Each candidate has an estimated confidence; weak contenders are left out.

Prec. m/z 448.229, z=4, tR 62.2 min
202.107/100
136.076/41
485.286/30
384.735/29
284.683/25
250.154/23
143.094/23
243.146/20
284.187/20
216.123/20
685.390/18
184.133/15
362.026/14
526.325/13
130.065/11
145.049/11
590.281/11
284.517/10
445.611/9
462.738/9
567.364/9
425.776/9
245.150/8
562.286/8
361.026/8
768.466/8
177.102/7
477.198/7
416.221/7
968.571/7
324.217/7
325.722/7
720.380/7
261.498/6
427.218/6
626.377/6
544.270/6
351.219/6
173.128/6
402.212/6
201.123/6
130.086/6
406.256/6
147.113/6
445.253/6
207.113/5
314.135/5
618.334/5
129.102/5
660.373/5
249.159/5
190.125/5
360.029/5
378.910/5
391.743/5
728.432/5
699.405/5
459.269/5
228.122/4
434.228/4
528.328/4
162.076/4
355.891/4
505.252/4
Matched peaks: 147.113 [y1], 720.380 [y6], 434.228 [y7++], 462.738 [y8++], 544.270 [y9++], 427.218 [b4], 590.281 [b5], 129.102 [y1-H2O], 130.086 [y1-NH3], 562.286 [a5], 136.076 [immonium Y]
ID: LPSEYIYGFGEHIHK
How sure: strong
Other contenders: none
Modified residues: none; Calculated monoisotopic mass: 1788.8835 Da; Intensity explained: 15%; Backbone bonds with an ion: 7 of 14; Protein: Sucrase-isomaltase, intestinal (Sis, F8VQM5); Residues: 223-237; Organism: Mus musculus; Neutral mass: 1788.887 Da

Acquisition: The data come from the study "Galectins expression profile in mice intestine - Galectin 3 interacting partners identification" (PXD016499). Sample: Mus musculus. Conditions of this sample: strain: C57BL/6; material: jejunum enterocytes. Proteins were proteolysed with trypsin. Tandem mass spectra were obtained by HCD.